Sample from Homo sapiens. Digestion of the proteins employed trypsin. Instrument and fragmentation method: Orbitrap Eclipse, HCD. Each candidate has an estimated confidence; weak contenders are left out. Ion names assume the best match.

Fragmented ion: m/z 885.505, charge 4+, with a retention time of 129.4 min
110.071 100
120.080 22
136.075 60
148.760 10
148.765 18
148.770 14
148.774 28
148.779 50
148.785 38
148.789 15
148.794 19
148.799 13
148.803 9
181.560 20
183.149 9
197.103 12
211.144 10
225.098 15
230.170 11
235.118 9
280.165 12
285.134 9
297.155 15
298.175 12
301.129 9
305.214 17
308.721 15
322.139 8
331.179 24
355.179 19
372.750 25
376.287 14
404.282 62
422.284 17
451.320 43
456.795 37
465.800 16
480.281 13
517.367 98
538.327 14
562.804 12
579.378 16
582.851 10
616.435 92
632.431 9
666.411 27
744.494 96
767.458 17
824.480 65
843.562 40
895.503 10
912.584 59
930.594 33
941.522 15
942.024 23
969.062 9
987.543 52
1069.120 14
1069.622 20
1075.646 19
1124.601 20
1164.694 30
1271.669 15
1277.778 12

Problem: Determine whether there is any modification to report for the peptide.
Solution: Yes, as follows: a TMTpro tag on the N-terminus and a TMTpro tag on K27.

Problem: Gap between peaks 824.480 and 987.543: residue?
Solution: Taking the difference yields 163.063, in agreement with tyrosine (Y), residue mass 163.063.

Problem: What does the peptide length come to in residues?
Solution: It has 27 residues.

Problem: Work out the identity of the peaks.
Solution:
451.320 → y1 +K[TMTpro]
579.378 → y2 +Q
666.411 → y3 +S
767.458 → y4 +T
824.480 → y5 +G
987.543 → y6 +Y
1124.601 → y7 +H
562.804 → y7²⁺
1271.669 → y8 +F
941.522 → y14²⁺
404.282 → b1 +[TMTpro]-V
517.367 → b2 +L
616.435 → b3 +V
744.494 → b4 +Q
843.562 → b5 +V
930.594 → b6 +S
1164.694 → b8 +YA
1277.778 → b9 +I
912.584 → b6-H2O
1075.646 → b7-H2O
969.062 → b16-H2O²⁺
1069.120 → b18-H2O²⁺
1069.622 → b18-NH3²⁺
376.287 → a1
183.149 → internal-PL-CO
197.103 → internal-SH-CO
211.144 → internal-PL
225.098 → internal-SH
235.118 → internal-HP
280.165 → internal-PLS-H2O
285.134 → internal-FH
298.175 → internal-PLS
301.129 → internal-HY
322.139 → internal-SYA
110.071 → H immonium
120.080 → F immonium
136.075 → Y immonium
305.214 → whole tag
942.024 → y14²⁺ 13C

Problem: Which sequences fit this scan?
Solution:
  [TMTpro]-VLVQVSYAIGVSHPLSISIFHYGTSQK[TMTpro] [99%]